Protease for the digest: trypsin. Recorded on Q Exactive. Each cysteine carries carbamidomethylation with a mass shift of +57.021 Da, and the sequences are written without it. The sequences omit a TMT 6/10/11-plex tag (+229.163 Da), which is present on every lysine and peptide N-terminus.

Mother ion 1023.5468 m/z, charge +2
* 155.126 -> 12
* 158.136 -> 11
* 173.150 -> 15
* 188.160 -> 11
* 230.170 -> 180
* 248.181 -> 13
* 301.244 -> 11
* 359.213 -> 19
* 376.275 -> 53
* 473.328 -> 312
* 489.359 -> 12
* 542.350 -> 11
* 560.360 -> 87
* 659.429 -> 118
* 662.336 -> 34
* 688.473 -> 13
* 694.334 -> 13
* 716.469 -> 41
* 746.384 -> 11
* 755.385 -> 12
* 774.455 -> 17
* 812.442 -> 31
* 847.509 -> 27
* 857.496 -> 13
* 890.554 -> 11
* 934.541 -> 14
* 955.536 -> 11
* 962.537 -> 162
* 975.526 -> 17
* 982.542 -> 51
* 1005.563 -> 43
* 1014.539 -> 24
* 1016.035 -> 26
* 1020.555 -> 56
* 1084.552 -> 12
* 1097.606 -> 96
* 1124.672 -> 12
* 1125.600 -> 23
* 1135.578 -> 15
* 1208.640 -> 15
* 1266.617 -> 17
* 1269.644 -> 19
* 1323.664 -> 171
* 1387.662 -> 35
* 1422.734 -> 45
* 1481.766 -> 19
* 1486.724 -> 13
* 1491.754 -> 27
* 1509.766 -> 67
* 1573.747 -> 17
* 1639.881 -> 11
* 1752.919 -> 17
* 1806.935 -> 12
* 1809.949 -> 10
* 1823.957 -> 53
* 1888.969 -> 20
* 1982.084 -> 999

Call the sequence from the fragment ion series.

Since the precursor at m/z 1023.5468 has charge 2+, its neutral mass is 2045.079 Da.

y series, C-terminal end first, starting from the mass of water plus a proton (19.018):
y1 376.275: +357.257 = K(+229.16)
y2 473.328: +97.053 = P
y3 560.360: +87.032 = S
y4 659.429: +99.069 = V
y5 774.455: +115.026 = D
y7 1084.552: +310.097 = a mass that would fit M(+15.99) + Y
Remainder from the last y ion to MH+: 961.53 = a gap that this step does not resolve

b series, N-terminal residue first, counted from a proton (1.007):
b1 359.213: +358.206 = E with the terminal +229.16
b2 716.469: +357.256 = K(+229.16)
b3 847.509: +131.040 = M
b4 962.537: +115.028 = D
b5 1125.600: +163.063 = Y
b7 1387.662: +262.062 = a mass that would fit D + M(+15.99), or M + M
b8 1486.724: +99.062 = V
From the last b ion to the whole peptide (MH+ - H2O): 541.35 = a gap that this step does not resolve

From b 1125.600, y 774.455 and the neutral mass: 147.04 = M(+15.99)

For the matched peptide, EKMDYM[+15.9949]DVSPK, the calculated mass is 2045.078 Da.

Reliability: almost certain, 99%
Marked peaks: 230.170: whole tag | 359.213: b1 | 376.275: y1 | 473.328: y2 | 542.350: y3-H2O | 560.360: y3 | 659.429: y4 | 688.473: a2 | 694.334: b7++ | 716.469: b2 | 774.455: y5 | 847.509: b3 | 857.496: y6-CH4SO | 934.541: a4 | 962.537: b4 | 1014.539: p-H2O++ | 1020.555: y7-CH4SO | 1084.552: y7 | 1097.606: a5 | 1125.600: b5 | 1135.578: y8-CH4SO | 1208.640: b6-CH4SO | 1266.617: y9-CH4SO | 1323.664: b7-CH4SO | 1387.662: b7 | 1422.734: b8-CH4SO | 1486.724: b8 | 1509.766: b9-CH4SO